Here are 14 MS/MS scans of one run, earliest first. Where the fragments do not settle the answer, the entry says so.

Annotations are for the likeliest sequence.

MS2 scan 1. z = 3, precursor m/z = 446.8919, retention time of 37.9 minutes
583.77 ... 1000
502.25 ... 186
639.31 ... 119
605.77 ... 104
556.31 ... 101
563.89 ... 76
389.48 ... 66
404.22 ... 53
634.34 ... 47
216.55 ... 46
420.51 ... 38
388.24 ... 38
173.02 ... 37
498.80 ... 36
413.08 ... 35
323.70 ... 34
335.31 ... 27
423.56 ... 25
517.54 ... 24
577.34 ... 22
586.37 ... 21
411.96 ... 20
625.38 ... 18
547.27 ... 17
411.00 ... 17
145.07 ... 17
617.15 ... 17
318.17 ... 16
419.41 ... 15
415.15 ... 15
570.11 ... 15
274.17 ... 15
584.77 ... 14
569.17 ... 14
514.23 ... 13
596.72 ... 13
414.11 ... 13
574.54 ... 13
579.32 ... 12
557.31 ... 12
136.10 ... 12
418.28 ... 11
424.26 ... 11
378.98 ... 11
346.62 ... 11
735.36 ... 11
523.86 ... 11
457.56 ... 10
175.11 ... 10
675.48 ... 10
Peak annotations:
| m/z | ion |
|---|---|
| 173.02 | b2 |
| 323.70 | y5^2+ |
| 335.31 | y8^3+ |
| 502.25 | y8^2+ |
| 583.77 | y9^2+ |
| 634.34 | y10^2+ |
Top candidate: ATYDIEVN[+0.9840]TRR
Match confidence: 99%
Elemental formula: C56H91N17O21
Matched intensity: 53%

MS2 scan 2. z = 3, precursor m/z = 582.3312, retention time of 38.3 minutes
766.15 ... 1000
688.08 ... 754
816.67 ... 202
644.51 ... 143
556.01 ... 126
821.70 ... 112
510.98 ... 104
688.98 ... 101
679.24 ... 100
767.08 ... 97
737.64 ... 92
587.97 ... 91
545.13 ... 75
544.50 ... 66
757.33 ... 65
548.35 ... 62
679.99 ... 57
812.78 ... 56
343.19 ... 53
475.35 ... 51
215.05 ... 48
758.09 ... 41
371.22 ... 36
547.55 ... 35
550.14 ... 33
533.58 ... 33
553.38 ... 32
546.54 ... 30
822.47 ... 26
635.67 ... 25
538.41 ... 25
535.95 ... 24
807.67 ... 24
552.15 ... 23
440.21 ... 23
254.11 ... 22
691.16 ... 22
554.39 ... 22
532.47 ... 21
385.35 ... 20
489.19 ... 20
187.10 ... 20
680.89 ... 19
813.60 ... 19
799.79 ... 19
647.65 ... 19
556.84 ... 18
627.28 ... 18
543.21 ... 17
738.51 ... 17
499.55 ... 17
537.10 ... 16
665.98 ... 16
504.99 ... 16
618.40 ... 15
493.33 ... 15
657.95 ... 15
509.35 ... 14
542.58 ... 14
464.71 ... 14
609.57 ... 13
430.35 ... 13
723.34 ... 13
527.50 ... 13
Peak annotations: no assignments
Top candidate: none found

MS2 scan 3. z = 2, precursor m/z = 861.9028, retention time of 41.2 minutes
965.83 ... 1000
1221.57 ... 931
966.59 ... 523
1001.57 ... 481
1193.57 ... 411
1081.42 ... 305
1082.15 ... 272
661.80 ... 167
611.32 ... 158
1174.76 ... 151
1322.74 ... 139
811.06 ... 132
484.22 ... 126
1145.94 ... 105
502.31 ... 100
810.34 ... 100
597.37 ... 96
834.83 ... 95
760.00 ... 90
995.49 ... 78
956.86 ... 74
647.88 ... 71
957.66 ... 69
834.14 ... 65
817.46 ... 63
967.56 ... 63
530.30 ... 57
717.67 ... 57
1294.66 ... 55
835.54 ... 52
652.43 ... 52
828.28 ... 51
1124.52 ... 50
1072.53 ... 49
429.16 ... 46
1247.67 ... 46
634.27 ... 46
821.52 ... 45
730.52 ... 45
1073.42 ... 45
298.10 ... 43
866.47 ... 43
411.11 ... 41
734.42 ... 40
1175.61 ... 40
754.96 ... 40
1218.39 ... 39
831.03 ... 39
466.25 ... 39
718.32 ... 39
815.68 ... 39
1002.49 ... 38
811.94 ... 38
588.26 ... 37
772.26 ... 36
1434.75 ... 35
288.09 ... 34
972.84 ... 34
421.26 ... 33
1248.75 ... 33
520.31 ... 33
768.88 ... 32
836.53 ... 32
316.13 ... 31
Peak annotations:
| m/z | ion |
|---|---|
| 288.09 | b3 |
| 484.22 | b5-18 |
| 502.31 | b5 |
| 611.32 | y9^2+ |
| 661.80 | y10^2+ |
| 760.00 | y12-18^2+ |
| 768.88 | y12^2+ |
| 866.47 | y6 |
| 995.49 | y7 |
| 1124.52 | y8 |
| 1221.57 | y9 |
| 1322.74 | y10 |
Top candidate: ADTLTPEEC[+57.0215]QQFK[+27.9949]K
Match confidence: 45%
Competing matches: ADTLTPEEC[+57.0215]QQFKK[+27.9949] 35%; [+27.9949]-ADTLTPEEC[+57.0215]QQFKK 5%
Positional isomers that this scan does not fully resolve.

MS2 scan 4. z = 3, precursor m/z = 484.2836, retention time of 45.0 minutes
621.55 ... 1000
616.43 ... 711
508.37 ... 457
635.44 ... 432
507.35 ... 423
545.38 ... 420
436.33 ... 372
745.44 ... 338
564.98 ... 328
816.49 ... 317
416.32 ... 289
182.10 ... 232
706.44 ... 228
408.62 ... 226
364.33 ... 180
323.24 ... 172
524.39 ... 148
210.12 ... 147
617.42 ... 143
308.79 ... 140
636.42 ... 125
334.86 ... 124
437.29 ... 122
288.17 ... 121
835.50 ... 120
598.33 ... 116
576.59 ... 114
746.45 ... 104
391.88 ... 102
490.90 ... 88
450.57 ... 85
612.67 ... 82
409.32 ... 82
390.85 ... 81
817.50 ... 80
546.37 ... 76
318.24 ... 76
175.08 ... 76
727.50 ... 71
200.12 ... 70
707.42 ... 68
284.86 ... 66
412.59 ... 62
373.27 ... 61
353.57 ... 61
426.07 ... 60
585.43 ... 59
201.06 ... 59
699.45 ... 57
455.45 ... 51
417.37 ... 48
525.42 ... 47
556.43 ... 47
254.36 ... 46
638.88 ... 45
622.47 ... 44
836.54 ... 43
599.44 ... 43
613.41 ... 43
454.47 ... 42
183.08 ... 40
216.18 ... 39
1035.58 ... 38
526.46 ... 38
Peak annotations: no assignments
Top candidate: none found

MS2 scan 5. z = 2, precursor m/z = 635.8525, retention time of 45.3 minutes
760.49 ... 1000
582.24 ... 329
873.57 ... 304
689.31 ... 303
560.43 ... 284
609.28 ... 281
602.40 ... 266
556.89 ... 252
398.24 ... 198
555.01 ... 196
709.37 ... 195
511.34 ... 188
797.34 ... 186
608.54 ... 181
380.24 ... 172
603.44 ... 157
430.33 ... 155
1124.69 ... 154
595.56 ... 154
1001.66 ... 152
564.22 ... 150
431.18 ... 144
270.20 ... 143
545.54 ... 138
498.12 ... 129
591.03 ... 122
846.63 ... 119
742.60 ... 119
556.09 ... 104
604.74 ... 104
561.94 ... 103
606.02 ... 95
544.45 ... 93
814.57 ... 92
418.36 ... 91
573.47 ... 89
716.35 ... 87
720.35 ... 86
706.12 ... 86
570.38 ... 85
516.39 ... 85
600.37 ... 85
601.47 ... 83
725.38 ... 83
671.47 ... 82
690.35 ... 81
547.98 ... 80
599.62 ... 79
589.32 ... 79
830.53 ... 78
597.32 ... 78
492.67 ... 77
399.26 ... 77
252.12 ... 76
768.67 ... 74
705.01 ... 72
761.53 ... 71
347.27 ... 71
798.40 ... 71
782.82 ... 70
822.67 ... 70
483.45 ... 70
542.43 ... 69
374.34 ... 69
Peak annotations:
| m/z | ion |
|---|---|
| 252.12 | b2-18 |
| 270.20 | b2 |
| 374.34 | y3 |
| 380.24 | b3-18 |
| 398.24 | b3 |
| 483.45 | a4 |
| 511.34 | b4 |
| 542.43 | y5-18 |
| 560.43 | y5 |
| 582.24 | b5 |
| 671.47 | y6-18 |
| 689.31 | y6 |
| 690.35 | y6 M+1 |
| 760.49 | y7 |
| 761.53 | y7 M+1 |
| 873.57 | y8 |
| 1001.66 | y9 |
| 1124.69 | b10 |
Top candidate: [+27.9949]-IQQIAEGEKVK
Match confidence: 85%
Elemental formula: C55H95N15O19
Matched intensity: 41%

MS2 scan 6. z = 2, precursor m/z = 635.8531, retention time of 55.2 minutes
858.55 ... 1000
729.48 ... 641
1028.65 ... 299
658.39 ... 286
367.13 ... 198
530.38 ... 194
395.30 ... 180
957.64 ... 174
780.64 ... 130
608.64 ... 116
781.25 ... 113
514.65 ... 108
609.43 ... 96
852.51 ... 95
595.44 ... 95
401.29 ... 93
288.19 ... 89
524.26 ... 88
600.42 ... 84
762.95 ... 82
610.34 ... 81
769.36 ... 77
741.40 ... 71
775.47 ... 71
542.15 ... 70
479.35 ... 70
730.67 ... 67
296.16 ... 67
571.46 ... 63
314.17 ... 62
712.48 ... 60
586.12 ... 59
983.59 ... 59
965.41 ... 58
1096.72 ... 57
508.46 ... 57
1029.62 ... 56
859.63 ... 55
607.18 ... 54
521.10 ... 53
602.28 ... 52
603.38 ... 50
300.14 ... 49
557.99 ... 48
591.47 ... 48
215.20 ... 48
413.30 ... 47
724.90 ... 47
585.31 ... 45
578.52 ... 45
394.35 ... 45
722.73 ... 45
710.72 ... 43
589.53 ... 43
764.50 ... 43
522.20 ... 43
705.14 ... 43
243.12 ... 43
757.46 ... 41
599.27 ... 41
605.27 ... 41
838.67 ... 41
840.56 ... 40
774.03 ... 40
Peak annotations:
| m/z | ion |
|---|---|
| 215.20 | a2 |
| 243.12 | b2 |
| 288.19 | y2 |
| 296.16 | b3-18 |
| 314.17 | b3 |
| 395.30 | b4-18 |
| 401.29 | y3 |
| 413.30 | b4 |
| 479.35 | y8^2+ |
| 524.26 | b5-18 |
| 530.38 | y4 |
| 571.46 | y10^2+ |
| 585.31 | a6 |
| 595.44 | b6-18 |
| 658.39 | y5 |
| 712.48 | y6-17 |
| 729.48 | y6 |
| 730.67 | y6 M+1 |
| 741.40 | b7 |
| 840.56 | y7-18 |
| 852.51 | b8-18 |
| 858.55 | y7 |
| 859.63 | y7 M+1 |
| 957.64 | y8 |
| 983.59 | b9 |
| 1028.65 | y9 |
| 1029.62 | y9 M+1 |
| 1096.72 | b10 |
Top candidate: Q[+0.9840]IAVEAQEILR
Match confidence: 99%
Elemental formula: C55H95N15O19
Matched intensity: 64%

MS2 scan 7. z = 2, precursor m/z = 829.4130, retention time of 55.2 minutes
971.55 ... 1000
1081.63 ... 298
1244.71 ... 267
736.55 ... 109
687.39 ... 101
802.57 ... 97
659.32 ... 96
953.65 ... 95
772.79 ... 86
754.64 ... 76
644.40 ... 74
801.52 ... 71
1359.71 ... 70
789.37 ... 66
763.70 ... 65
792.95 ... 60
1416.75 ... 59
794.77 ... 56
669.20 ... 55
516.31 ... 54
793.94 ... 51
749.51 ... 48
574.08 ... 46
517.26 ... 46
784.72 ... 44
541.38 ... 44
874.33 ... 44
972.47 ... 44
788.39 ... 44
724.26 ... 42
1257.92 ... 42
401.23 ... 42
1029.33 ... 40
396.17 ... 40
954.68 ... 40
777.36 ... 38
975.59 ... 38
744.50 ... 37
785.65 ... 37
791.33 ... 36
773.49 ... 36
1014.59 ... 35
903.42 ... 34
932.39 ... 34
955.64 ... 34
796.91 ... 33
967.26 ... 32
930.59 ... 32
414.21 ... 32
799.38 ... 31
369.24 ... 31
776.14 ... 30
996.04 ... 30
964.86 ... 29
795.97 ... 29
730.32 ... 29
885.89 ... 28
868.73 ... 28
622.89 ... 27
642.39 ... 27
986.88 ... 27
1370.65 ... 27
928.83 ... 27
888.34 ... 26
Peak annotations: no assignments
Top candidate: unknown

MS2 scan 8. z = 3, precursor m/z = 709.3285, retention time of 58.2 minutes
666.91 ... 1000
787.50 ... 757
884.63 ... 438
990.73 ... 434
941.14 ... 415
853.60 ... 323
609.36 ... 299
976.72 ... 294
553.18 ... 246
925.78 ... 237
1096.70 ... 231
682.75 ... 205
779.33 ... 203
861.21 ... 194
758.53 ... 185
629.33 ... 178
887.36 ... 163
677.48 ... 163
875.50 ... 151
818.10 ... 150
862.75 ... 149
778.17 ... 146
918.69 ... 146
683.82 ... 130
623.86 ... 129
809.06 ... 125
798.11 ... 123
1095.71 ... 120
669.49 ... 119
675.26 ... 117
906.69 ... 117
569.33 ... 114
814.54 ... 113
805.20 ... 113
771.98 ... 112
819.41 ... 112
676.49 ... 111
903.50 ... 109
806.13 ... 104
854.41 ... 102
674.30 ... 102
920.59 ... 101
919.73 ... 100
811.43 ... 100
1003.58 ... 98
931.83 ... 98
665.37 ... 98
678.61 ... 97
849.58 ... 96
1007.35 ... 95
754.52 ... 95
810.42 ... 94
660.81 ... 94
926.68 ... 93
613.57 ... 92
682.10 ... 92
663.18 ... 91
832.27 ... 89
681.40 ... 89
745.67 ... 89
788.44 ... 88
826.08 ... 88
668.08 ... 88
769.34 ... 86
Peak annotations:
| m/z | ion |
|---|---|
| 553.18 | b4 |
| 623.86 | y10^2+ |
| 629.33 | y5 |
| 674.30 | y11^2+ |
| 779.33 | b6 |
| 787.50 | y13^2+ |
| 884.63 | b14^2+ |
| 887.36 | y7 |
| 941.14 | b15^2+ |
| 990.73 | b16^2+ |
Top candidate: IYEFPETDDEEENK[+27.9949]LVK
Match confidence: 85%
Elemental formula: C94H140N20O36
Matched intensity: 28%

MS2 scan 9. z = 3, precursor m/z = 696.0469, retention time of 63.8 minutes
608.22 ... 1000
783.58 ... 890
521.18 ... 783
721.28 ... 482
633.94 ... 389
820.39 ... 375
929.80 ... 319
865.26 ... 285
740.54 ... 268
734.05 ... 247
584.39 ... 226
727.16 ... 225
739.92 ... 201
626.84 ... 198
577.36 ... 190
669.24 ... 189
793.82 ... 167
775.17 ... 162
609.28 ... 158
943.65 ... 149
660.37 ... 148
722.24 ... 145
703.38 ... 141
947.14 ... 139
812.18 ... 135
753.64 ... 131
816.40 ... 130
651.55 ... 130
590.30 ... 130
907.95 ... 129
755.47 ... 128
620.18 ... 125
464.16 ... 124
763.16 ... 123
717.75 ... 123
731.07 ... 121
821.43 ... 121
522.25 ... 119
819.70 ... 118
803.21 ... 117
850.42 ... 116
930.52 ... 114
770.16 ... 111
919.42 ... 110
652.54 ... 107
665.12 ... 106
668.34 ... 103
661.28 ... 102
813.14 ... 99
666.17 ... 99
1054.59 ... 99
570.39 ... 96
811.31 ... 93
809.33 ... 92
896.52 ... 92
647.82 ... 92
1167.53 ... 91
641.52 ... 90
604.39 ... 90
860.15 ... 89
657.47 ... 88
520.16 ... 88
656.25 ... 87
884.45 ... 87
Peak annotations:
| m/z | ion |
|---|---|
| 464.16 | y4 |
| 521.18 | y5 |
| 522.25 | y5 M+1 |
| 584.39 | b11^2+ |
| 608.22 | y6 |
| 609.28 | y6 M+1 |
| 633.94 | b12^2+ |
| 721.28 | y7 |
| 722.24 | y7 M+1 |
| 739.92 | b14^2+ |
| 783.58 | b15^2+ |
| 812.18 | b16^2+ |
| 820.39 | y8 |
| 821.43 | y8 M+1 |
| 907.95 | y17^2+ |
| 919.42 | y9 |
| 943.65 | y18^2+ |
| 1054.59 | b10 |
| 1167.53 | b11 |
Top candidate: ISAPLTKVDEIVVLSGDN[+0.9840]SK
Match confidence: 90%
Elemental formula: C91H156N22O33
Matched intensity: 48%

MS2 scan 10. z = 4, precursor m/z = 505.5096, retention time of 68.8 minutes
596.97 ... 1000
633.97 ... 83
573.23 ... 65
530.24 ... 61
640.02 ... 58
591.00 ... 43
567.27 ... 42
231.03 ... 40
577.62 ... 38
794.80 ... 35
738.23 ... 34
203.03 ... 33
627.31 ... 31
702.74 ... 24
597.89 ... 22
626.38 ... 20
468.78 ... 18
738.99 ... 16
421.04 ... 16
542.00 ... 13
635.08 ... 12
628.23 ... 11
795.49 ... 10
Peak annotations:
| m/z | ion |
|---|---|
| 203.03 | a2 |
| 231.03 | b2 |
| 596.97 | y16^3+ |
| 627.31 | y5 |
| 628.23 | y5 M+1 |
| 633.97 | y17-18^3+ or y11^2+ |
| 702.74 | y12^2+ |
| 794.80 | y14^2+ |
Top candidate: TEAEIAHIALETLEGHQ[+0.9840]R
Match confidence: 75%
Competing matches: TEAEIAHIALETLEGHQR at M+1 15%
The extra dalton could be deamidation or an isotope peak.

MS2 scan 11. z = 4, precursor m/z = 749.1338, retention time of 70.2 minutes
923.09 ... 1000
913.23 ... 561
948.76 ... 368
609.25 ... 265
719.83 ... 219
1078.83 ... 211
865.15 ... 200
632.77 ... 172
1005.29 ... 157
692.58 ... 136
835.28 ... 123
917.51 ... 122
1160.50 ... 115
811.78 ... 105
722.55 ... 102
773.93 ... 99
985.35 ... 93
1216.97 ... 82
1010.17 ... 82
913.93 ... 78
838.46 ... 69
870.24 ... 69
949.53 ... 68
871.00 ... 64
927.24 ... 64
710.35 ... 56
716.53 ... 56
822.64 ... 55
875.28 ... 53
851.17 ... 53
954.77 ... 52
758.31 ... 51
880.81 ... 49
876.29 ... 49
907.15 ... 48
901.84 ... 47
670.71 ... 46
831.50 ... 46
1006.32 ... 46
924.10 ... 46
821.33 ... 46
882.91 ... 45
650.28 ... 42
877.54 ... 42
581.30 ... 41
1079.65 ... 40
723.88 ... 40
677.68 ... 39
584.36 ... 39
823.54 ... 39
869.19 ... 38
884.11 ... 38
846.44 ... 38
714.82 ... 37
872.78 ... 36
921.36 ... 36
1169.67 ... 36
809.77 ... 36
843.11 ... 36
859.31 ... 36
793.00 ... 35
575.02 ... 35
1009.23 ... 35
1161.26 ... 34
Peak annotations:
| m/z | ion |
|---|---|
| 581.30 | y4 |
| 609.25 | y16^3+ |
| 632.77 | y17^3+ |
| 710.35 | y5 |
| 719.83 | y19^3+ |
| 773.93 | y20^3+ |
| 838.46 | b6 |
| 913.23 | y16^2+ |
| 923.09 | y23^3+ |
| 948.76 | y17^2+ |
| 985.35 | b7 |
| 1005.29 | y18^2+ |
| 1078.83 | y19^2+ |
| 1160.50 | y20^2+ |
| 1169.67 | b9 |
| 1216.97 | y21^2+ |
Top candidate: VQC[+71.0371]C[+57.0215]LYFIAPSGHGLKPLDIEFMKR
Match confidence: 70%

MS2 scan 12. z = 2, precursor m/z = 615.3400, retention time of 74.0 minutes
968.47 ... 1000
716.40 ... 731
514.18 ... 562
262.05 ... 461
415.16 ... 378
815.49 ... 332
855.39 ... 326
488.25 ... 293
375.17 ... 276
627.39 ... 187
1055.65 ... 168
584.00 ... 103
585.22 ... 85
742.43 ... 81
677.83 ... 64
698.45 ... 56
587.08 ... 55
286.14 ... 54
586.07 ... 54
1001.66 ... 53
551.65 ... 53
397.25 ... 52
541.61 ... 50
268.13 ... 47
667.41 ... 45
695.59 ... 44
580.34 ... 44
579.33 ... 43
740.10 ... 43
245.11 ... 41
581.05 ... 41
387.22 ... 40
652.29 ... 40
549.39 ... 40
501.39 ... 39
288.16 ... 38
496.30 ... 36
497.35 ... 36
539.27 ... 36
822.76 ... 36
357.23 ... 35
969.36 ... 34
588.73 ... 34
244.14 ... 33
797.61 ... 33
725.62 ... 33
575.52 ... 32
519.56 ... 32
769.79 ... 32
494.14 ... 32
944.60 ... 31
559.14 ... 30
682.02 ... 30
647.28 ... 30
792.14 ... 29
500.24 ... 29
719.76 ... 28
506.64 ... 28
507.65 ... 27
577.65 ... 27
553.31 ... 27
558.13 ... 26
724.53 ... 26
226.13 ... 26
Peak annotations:
| m/z | ion |
|---|---|
| 244.14 | y2-18 |
| 245.11 | y2-17 |
| 262.05 | y2 |
| 268.13 | b3-18 |
| 286.14 | b3 |
| 357.23 | y3-18 |
| 375.17 | y3 |
| 387.22 | a4 |
| 397.25 | b4-18 |
| 415.16 | b4 |
| 488.25 | y4 |
| 496.30 | b5-18 |
| 514.18 | b5 |
| 627.39 | b6 |
| 698.45 | y6-18 |
| 716.40 | y6 |
| 742.43 | b7 |
| 815.49 | y7 |
| 855.39 | b8 |
| 944.60 | y8 |
| 968.47 | b9 |
| 969.36 | b9 M+1 |
| 1055.65 | b10 |
Top candidate: [+27.9949]-VTGEVLDILSR
Match confidence: 90%
Elemental formula: C53H92N14O19
Matched intensity: 76%

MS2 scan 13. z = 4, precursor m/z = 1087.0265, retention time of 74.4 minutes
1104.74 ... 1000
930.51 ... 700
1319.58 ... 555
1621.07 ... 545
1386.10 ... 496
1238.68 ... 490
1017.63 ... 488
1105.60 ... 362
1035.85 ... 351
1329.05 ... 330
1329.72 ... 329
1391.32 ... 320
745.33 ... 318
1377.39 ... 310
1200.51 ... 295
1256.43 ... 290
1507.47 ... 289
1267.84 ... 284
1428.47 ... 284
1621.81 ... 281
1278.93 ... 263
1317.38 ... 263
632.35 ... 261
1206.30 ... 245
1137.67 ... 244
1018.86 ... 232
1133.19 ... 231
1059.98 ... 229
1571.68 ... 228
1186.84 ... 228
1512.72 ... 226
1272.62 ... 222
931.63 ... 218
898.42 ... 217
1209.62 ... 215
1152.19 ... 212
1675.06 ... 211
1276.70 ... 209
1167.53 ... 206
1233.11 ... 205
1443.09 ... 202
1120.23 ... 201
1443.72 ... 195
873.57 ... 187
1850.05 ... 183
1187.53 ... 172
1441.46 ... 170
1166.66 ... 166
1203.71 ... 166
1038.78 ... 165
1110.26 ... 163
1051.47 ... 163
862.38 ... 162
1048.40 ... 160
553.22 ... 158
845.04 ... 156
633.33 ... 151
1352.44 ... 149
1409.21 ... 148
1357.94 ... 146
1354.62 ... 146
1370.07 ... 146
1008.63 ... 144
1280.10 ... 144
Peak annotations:
| m/z | ion |
|---|---|
| 632.35 | y5 |
| 745.33 | y6 |
| 873.57 | y7 |
| 930.51 | y8 |
| 931.63 | y8 M+1 |
| 1017.63 | y9 |
| 1104.74 | y10 |
| 1105.60 | y10 M+1 |
| 1167.53 | y31^3+ |
| 1186.84 | b11 |
| 1200.51 | y32^3+ |
| 1203.71 | y11 |
| 1206.30 | b22^2+ |
| 1329.05 | b24^2+ or y36^3+ |
| 1386.10 | b25^2+ |
| 1443.09 | b26^2+ |
| 1507.47 | b27^2+ |
| 1621.07 | b29^2+ |
| 1621.81 | b15-18 |
Top candidate: SC[+57.0215]ILNGTVLLDMHANTIEEIADM[+15.9949]VLDQQVSSGQLNEDVR at M+1
Match confidence: 25%
Competing matches: SC[+57.0215]ILNGTVLLDMHANTLEEIADM[+15.9949]VLDQQVSSGQLNEDVR at M+1 25%; SC[+57.0215]ILN[+0.9840]GTVLLDMHANTIEEIADM[+15.9949]VLDQQVSSGQLNEDVR 20%; SC[+57.0215]ILNGTVLLDM[+15.9949]HANTIEEIADMVLDQQVSSGQLNEDVR at M+1 10%

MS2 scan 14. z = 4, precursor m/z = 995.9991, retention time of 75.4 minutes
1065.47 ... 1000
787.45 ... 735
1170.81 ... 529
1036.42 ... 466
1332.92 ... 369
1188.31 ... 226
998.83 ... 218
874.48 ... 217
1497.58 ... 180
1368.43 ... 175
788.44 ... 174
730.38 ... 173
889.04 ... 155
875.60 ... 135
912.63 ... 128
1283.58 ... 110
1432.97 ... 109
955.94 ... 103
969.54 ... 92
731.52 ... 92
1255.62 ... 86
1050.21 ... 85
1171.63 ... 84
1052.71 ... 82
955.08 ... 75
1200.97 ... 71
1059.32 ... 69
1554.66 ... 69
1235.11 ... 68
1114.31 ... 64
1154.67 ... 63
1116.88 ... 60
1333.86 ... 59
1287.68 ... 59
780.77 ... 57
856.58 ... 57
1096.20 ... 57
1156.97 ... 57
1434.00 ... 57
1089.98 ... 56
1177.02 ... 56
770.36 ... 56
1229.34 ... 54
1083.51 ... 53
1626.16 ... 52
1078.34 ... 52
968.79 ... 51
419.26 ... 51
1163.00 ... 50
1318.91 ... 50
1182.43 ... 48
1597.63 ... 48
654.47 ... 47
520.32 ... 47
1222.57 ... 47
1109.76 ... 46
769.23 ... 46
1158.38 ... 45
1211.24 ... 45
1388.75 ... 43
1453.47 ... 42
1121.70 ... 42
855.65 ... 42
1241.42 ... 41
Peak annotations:
| m/z | ion |
|---|---|
| 520.32 | y5 |
| 730.38 | y7 |
| 731.52 | y7 M+1 |
| 770.36 | y8-17 |
| 787.45 | y8 |
| 788.44 | y8 M+1 |
| 874.48 | y9 |
| 875.60 | y9 M+1 |
| 969.54 | y10-18 |
| 1050.21 | b18^2+ |
| 1170.81 | b20^2+ |
| 1188.31 | y32^3+ |
| 1283.58 | b22^2+ |
| 1332.92 | b23^2+ |
| 1368.43 | b24^2+ |
| 1432.97 | b25^2+ |
| 1497.58 | b13 or b26^2+ |
Top candidate: AEAFQM[+15.9949]YQEAAQLDMLLEKLPQVAEEISGPLTSANK at M+1
Match confidence: 55%
Competing matches: AEAFQMYQEAAQLDM[+15.9949]LLEKLPQVAEEISGPLTSANK at M+1 30%
Positional isomers that this scan does not fully resolve.

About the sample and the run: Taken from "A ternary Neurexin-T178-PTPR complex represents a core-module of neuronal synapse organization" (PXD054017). Species in the dataset: Mus musculus and Rattus norvegicus. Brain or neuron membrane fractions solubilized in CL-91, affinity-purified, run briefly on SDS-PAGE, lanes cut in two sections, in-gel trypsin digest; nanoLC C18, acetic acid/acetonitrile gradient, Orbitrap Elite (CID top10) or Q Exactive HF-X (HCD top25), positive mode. Sample conditions: material: brain membrane fraction; treatment: affinity purification with anti-TAFA2; method: Orbitrap Elite, CID top10. Digestion of the proteins employed trypsin. The spectra were recorded with CID fragmentation. Fragment tolerance: 0.5 m/z.